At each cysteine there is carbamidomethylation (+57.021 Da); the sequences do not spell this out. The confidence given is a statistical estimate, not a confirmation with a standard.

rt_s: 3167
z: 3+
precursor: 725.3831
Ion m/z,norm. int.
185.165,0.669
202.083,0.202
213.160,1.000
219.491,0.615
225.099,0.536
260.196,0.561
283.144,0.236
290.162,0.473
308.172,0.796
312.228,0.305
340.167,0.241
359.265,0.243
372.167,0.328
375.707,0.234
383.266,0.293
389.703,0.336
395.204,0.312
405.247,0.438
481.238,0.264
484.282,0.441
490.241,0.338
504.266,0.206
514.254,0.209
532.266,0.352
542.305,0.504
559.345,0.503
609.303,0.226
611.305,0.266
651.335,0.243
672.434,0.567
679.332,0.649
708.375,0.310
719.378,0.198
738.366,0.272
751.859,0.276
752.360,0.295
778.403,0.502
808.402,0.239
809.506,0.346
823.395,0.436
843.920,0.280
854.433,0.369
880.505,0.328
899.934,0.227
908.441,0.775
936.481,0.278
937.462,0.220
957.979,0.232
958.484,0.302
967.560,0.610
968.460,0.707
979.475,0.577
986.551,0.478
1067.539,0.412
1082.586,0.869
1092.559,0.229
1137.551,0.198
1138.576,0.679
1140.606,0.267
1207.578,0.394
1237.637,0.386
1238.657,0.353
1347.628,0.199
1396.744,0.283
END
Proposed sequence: GLHSHFVSNIDGTHLAEVLK
Match confidence: confident, 99%
Could also be: none found
Mods: none
Chemical formula: C97H152N28O29
Calculated monoisotopic mass: 2173.1280 Da
Mass error: -0.2 ppm
Backbone bonds with an ion: 14 of 19
Protein: Glucose-6-phosphate isomerase (Pgi, P52029)
Taxon: Drosophila melanogaster
Measured neutral mass: 2173.127 Da
Stretches of unproven order: G1-H3, S8-N9, G12-T13, L19-K20
Marked peaks: {"260.20": "y2 +LK", "359.27": "y3 +V", "559.35": "y5 +AE", "672.43": "y6 +L", "405.25": "y7^2 +H", "967.56": "y9 +GT", "484.28": "y9^2", "1082.59": "y10 +D", "1396.74": "y13 +SNI", "308.17": "b3 +GLH", "395.20": "b4 +S", "532.27": "b5 +H", "679.33": "b6 +F", "340.17": "b6^2", "778.40": "b7 +V", "389.70": "b7^2", "979.48": "b9 +SN", "490.24": "b9^2", "1092.56": "b10 +I", "1207.58": "b11 +D", "751.86": "b14^2 +GTH", "808.40": "b15^2 +L", "843.92": "b16^2 +A", "908.44": "b17^2 +E", "957.98": "b18^2 +V", "290.16": "b3-H2O", "514.25": "b5-H2O", "481.24": "b9-H2O^2", "899.93": "b17-NH3^2", "504.27": "a5", "651.34": "a6", "719.38": "precursor-H2O^3", "185.17": "VL-CO internal", "202.08": "SN internal", "213.16": "VL internal", "225.10": "HS internal", "372.17": "SHF internal", "752.36": "b14^2 13C", "958.48": "b18^2 13C"}

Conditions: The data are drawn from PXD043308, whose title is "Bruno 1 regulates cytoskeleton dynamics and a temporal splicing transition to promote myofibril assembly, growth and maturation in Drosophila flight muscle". The sample was prepared from Drosophila melanogaster. Experimental condition: material: flight muscle. The enzyme used for digestion was trypsin. Data were collected with HCD fragmentation on Q Exactive HF.